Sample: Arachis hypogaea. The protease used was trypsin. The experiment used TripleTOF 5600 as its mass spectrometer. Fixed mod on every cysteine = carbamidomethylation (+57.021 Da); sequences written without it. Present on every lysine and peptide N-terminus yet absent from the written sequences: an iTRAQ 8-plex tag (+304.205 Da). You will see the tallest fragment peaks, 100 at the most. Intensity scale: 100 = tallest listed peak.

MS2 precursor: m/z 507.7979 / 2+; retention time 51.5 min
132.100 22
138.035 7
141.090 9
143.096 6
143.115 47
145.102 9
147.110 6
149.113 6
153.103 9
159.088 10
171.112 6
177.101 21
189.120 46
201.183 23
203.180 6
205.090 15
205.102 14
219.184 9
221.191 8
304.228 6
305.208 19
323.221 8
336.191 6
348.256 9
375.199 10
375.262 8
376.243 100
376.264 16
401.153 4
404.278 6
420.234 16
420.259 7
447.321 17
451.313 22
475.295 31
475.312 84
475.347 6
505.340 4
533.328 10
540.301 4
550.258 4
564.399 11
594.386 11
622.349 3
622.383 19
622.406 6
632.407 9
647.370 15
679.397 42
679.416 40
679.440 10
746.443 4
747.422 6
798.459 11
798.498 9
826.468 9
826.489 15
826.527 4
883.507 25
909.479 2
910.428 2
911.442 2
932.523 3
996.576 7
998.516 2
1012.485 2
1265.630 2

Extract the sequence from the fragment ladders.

The uncharged mass of the precursor at m/z 507.7979 (2+) is 1013.581 Da.

y-ion ladder, read starting at the C-terminus, from H2O plus a proton (19.018):
y1 132.100: +113.082 = L/I
y2 189.120: +57.020 = G
y3 336.191: +147.071 = F
Gap from the last y ion to MH+: 678.40 = a gap (residues unknown)

With a proton (1.007) as the starting point, the b ladder from the N-terminus reads:
b1 376.243: +375.236 = A with the terminal +304.21
b2 475.312: +99.069 = V
b3 622.383: +147.071 = F
b4 679.416: +57.033 = G
b5 826.468: +147.052 = F
b6 883.507: +57.039 = G
Last b ion to MH+ minus water: 113.07 = L/I

Match = AVFGFGI, mass (calc.) = 1013.585 Da. Note that the steps do not separate L from I.

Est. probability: 99%
Ion assignments: y1 = 132.100 | y2-H2O = 171.112 | y2 = 189.120 | whole tag = 305.208 | y3 = 336.191 | a1 = 348.256 | y4-H2O = 375.199 | b1 = 376.243 | a2 = 447.321 | b2 = 475.312 | a3 = 594.386 | b3 = 622.383 | b4 = 679.416 | b5 = 826.468 | b6 = 883.507